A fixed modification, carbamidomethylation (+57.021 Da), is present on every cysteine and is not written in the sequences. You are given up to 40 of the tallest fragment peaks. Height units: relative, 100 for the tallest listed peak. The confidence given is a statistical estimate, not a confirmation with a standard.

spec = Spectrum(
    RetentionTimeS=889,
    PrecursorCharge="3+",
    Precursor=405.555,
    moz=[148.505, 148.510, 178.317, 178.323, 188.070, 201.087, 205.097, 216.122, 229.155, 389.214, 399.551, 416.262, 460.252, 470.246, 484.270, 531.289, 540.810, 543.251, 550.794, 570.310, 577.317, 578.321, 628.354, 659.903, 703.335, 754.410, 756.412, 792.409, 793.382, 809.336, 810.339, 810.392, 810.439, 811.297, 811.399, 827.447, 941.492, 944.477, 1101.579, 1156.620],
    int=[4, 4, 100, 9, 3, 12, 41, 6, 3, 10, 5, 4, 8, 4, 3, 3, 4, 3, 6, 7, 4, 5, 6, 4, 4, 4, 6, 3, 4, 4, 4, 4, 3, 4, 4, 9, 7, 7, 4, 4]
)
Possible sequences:
1. EKNAAGDLQRL: 0.99
Formula: C50H87N17O18
Protein's organism: Homo sapiens
Neutral mass: 1213.643 Da
Order taken from the database: E1-K2
Matched peaks:
mz,ion
389.214,c3
827.447,z8
460.252,c4
941.492,z9
944.477,c9
550.794,c10++
756.412,z7
628.354,z5
399.551,precursor-H2O+++
416.262,y3
703.335,c7
531.289,c5

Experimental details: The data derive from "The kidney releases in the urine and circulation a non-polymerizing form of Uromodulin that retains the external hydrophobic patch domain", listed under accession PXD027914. This one is from Homo sapiens. Sample conditions: method: Orbitrap Fusion Lumos, chymotrypsin digest, EThcD. Proteins were digested with chymotrypsin. Peptide fragmentation: EThcD.